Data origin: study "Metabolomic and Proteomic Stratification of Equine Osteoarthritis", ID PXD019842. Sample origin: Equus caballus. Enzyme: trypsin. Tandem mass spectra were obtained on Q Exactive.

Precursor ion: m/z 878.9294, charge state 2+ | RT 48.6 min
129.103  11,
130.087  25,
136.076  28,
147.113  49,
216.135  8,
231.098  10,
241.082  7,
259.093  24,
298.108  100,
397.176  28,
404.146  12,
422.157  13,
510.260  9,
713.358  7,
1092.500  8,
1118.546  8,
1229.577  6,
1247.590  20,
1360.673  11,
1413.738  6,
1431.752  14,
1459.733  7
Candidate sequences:
#1 EEYLIQRGEEIVC[Trioxidation]K (prob. 90%)
Modified residues: trioxidation on C13 | Formula: C74H121N19O28S | Calculated monoisotopic mass: 1755.8349 Da | Matched intensity: 95% | Backbone bonds with an ion: 7 of 13 | From protein: Complement factor H (CFH, F7E3H8) | Residues: 847-860
Fragment annotation:
y1-H2O: 129.103
y1-NH3: 130.087
imm Y: 136.076
y1: 147.113
a2: 231.098
b2-H2O: 241.082
b2: 259.093
y2: 298.108
y3: 397.176
b3-H2O: 404.146
b3: 422.157
y4: 510.260
y9-NH3: 1092.500
b9: 1118.546
b10-H2O: 1229.577
b10: 1247.590
b11: 1360.673
a12: 1431.752
b12: 1459.733